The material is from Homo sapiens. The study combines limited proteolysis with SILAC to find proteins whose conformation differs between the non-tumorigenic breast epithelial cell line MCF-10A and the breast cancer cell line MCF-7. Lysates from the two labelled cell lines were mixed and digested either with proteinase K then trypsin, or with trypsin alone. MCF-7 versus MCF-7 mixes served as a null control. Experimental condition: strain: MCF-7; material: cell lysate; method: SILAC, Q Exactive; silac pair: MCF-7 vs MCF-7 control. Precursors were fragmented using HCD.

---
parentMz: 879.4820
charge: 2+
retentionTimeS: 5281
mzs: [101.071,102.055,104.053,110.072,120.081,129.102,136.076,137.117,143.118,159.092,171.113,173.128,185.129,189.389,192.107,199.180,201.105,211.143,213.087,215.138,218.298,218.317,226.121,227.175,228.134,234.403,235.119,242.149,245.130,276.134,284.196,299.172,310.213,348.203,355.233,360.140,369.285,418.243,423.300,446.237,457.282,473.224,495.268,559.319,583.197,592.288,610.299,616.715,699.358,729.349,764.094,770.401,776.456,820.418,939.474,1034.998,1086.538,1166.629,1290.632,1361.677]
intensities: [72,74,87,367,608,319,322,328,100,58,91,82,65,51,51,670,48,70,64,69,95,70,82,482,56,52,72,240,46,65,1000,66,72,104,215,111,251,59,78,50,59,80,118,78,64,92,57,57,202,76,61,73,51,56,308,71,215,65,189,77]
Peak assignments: 592.288: y5+, 729.349: y6+ +H, 939.474: y8+ +PL, 1086.538: y9+ +F, 1290.632: y11+ +GF, 1361.677: y12+ +A, 227.175: b2+ +LL, 284.196: b3+ +G, 102.055: y1-H2O+, 215.138: y2-H2O+, 199.180: a2+, 143.118: LG-CO internal, 171.113: LG internal, 185.129: LA internal, 211.143: PL internal, 235.119: HP internal, 242.149: GLA internal, 245.130: FP internal, 276.134: AGF internal, 299.172: GLAG internal, 348.203: PLH internal, 355.233: LGLA internal, 360.140: PMM internal, 473.224: PMMI internal, 495.268: FPLH internal, 104.053: imm M, 110.072: imm H, 120.081: imm F
Candidate sequences: {"LLGLAGFFPLHPMMIT": "confident"}
Modifications: none
Elemental formula: C85H132N18O18S2
Mass error: +4.9 ppm
Matched intensity: 65%
Cleavages seen: 8 of 15
Protein: Small ribosomal subunit protein bS16m (MRPS16, Q9Y3D3)
Protein positions: 90-105
Taxon: Homo sapiens
Neutral mass: 1756.949 Da